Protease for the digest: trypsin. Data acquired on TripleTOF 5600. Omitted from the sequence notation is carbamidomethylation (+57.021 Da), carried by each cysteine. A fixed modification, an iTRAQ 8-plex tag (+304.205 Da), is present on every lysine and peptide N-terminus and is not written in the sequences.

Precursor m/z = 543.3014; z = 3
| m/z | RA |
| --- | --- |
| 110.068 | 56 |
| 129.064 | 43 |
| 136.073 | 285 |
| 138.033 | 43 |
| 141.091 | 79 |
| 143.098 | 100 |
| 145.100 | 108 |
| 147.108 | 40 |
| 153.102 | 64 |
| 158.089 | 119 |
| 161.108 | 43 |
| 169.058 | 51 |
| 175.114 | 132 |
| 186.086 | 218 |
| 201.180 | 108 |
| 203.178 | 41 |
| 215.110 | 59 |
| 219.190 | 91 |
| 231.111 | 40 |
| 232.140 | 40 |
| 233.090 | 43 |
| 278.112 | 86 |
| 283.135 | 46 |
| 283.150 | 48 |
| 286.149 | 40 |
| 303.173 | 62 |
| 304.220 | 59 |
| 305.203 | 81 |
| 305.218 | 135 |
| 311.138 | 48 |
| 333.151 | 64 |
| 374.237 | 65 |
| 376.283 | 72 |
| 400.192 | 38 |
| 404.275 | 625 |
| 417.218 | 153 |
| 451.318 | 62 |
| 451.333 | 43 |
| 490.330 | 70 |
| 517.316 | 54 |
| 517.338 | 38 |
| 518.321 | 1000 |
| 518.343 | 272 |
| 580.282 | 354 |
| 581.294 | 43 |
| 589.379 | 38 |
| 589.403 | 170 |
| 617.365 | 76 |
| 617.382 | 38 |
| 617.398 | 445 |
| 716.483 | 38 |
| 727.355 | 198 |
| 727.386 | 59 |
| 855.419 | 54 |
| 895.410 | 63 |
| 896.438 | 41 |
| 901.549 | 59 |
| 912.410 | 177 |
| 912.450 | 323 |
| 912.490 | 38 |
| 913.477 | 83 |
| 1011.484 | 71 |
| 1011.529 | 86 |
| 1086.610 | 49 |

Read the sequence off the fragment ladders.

Since the precursor at m/z 543.3014 has charge 3+, its neutral mass is 1626.882 Da.

y ladder, read from the C-terminal end, beginning with water plus a proton (19.018):
y2 232.140: +213.122 = a gap that fits G + R, or N + V (order open)
y3 303.173: +71.033 = A
y4 417.218: +114.045 = N
y5 580.282: +163.064 = Y
y6 727.355: +147.073 = F
y7 855.419: +128.064 = Q
y8 912.450: +57.031 = G
Mass difference, last y ion to MH+: 715.44 = residues left unassigned

From a start of one proton (1.007), the b ions read from the N-terminal end:
b1 404.275: +403.268 = V with the terminal +304.21
b2 518.321: +114.046 = N
b3 617.398: +99.077 = V
b 901.549: +284.151 = a gap that fits Q + R (order open)

The complement of y 912.450 lies 99.05 from b 617.398: V

From these steps alone: VNVVGQFYNA(213.122 Da).

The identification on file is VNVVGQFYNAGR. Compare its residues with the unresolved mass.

GR accounts for the 213.122 gap (calc. 213.123).
Whole peptide: calculated 1626.878 Da, measured 1626.882.

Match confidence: 0.99
Annotation: 186.09 -> internal-GQ | 215.11 -> y2-NH3 | 232.14 -> y2 | 278.11 -> internal-YN | 286.15 -> y3-NH3 | 303.17 -> y3 | 311.14 -> internal-FY | 376.28 -> a1 | 400.19 -> y4-NH3 | 404.28 -> b1 | 417.22 -> y4 | 490.33 -> a2 | 518.32 -> b2 | 580.28 -> y5 | 589.40 -> a3 | 617.40 -> b3 | 727.36 -> y6 | 855.42 -> y7 | 895.41 -> y8-NH3 | 901.55 -> b6 | 912.45 -> y8 | 1011.48 -> y9